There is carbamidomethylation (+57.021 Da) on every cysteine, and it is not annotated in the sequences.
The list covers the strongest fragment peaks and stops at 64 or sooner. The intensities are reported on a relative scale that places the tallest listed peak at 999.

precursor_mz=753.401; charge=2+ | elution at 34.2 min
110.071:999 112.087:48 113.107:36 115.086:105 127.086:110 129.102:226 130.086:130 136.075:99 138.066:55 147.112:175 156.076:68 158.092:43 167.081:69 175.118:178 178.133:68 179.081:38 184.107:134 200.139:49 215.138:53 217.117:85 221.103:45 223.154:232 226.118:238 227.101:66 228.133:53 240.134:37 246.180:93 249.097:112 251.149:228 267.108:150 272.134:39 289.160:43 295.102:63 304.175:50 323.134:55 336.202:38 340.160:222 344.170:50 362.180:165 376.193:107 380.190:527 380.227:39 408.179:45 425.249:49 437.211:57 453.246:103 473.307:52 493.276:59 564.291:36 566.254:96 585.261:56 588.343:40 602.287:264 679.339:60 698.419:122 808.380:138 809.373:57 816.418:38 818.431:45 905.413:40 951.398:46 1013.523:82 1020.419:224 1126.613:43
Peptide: LQ(deam)HLADEPQNLVK
Match confidence: 98%
Chemical formula: C66H108N18O22; Intensity explained: 46%; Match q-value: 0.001; Protein match: Albumin (ALB, A0A6I9IHM8); Position in protein: 400-412; Species: Vicugna pacos; Order not shown by the fragments: L1-H3, A5-D6, P8-Q9, N10-L11
Matched peaks: {"imm. H": 110.071, "y(1)-H2O": 129.102, "y(1)-NH3": 130.086, "y(1)": 147.112, "a(2)": 215.138, "y(2)": 246.180, "internal-PQN": 340.160, "b(3)-H2O": 362.180, "b(3)": 380.190, "internal-HLAD": 437.211, "internal-PQNL": 453.246, "y(4)": 473.307, "b(4)": 493.276, "b(6)": 679.339, "y(6)": 698.419, "b(7)": 808.380, "y(9)": 1013.523, "y(10)": 1126.613}

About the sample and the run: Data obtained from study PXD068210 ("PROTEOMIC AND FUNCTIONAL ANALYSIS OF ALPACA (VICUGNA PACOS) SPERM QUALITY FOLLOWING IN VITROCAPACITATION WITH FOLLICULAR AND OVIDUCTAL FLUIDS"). Taxon: Vicugna pacos. Sample details: material: follicular fluid; time: preovulatory (7-9 mm follicles). Digestion of the proteins employed trypsin. For these measurements the instrument was Q Exactive and fragmentation was done by HCD.